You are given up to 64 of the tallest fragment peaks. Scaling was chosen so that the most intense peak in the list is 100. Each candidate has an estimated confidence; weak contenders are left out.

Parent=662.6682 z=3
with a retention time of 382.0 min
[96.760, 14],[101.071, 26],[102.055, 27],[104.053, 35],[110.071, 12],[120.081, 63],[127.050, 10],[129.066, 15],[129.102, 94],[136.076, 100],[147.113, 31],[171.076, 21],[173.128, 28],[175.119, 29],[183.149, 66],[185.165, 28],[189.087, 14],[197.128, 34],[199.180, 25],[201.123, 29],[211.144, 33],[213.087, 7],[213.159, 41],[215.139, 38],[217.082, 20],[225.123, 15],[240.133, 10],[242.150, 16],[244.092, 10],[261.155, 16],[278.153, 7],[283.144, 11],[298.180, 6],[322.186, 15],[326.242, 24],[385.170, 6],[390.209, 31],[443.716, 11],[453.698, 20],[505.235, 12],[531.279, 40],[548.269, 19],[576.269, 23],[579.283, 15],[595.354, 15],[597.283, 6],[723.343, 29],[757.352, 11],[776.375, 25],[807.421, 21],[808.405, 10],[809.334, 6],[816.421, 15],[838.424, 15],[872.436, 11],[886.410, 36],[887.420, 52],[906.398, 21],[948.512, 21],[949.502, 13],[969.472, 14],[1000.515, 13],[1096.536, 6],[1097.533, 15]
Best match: (-17.03)-QKELDQLMLQLDGTENK 0.99
Modified residues: cyclisation to pyroglutamate on the N-terminus
Precursor error: +2.6 ppm
From protein: Enolase (TRIADDRAFT_37880, B3RZY5)
Protein positions: 91-107
Neutral mass: 1984.983 Da
Order not fixed by the main ion series: Q1-K2, E3-D5, Q6-L7, L9-Q10, L11-D12, G13-E15
Ions assigned:
147.113 → y1
261.155 → y2
548.269 → y5
776.375 → y7
240.133 → b2
597.283 → b5
838.424 → b7
969.472 → b8
129.102 → y1-H2O
886.410 → y8-H2O
887.420 → y8-NH3
443.716 → y8-H2O++
579.283 → b5-H2O
101.071 → immonium Q
102.055 → immonium E
104.053 → immonium M
Probable second peptide in the scan: VTDC(+57.02)VISIPIYFADSQR [z=3] - y1 175.119, b2 201.123, y3 390.209, y4 505.235, y5 576.269, y6 723.343, y9 1096.536

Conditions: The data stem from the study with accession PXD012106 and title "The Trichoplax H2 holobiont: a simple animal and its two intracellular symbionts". The sample derives from Trichoplax sp. H2. The sample: material: whole animals. Digestion was done with trypsin. The instrument was Q Exactive, and the fragmentation method was HCD.